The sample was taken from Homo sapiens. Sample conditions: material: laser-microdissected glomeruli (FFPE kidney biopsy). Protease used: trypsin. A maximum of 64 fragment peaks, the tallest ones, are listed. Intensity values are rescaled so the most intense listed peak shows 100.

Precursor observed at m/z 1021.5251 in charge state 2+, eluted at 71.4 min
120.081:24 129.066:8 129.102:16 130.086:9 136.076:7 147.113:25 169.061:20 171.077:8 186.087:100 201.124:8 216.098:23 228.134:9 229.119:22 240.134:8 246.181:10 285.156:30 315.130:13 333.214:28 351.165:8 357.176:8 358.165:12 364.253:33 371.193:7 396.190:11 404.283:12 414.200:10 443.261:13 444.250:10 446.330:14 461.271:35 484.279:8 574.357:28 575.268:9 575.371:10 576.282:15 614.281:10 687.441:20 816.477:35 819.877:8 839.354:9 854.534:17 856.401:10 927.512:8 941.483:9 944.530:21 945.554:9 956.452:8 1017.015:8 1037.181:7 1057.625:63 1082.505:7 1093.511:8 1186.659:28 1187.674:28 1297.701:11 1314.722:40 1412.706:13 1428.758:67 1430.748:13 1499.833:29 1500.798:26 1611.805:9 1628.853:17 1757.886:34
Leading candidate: GQVEQ(deam)ANQELQELIQSVK (prob. 0.50) / GQVEQAN(deam)QELQELIQSVK (prob. 0.10)
Precursor neutral mass: 2041.036 Da
Explained peaks, taking the likeliest candidate: 147.113: y(1) | 246.181: y(2) | 333.214: y(3) | 461.271: y(4) | 574.357: y(5) | 687.441: y(6) | 816.477: y(7) | 944.530: y(8) | 1057.625: y(9) | 1186.659: y(10) | 1314.722: y(11) | 1428.758: y(12) | 1628.853: y(14) | 1757.886: y(15) | 186.087: b(2) | 285.156: b(3) | 414.200: b(4) | 614.281: b(6) | 129.102: y(1)-18 | 130.086: y(1)-17 | 443.261: y(4)-18 | 444.250: y(4)-17 | 927.512: y(8)-17 | 1297.701: y(11)-17 | 1611.805: y(14)-17 | 169.061: b(2)-17 | 396.190: b(4)-18 | 839.354: b(8)-17 | 201.124: int(VE-28) | 216.098: int(QS) | 228.134: int(QV) | 229.119: int(VE) | 315.130: int(Q(deam)AN) | 357.176: int(QVE) | 371.193: int(QEL) | 484.279: int(LQEL)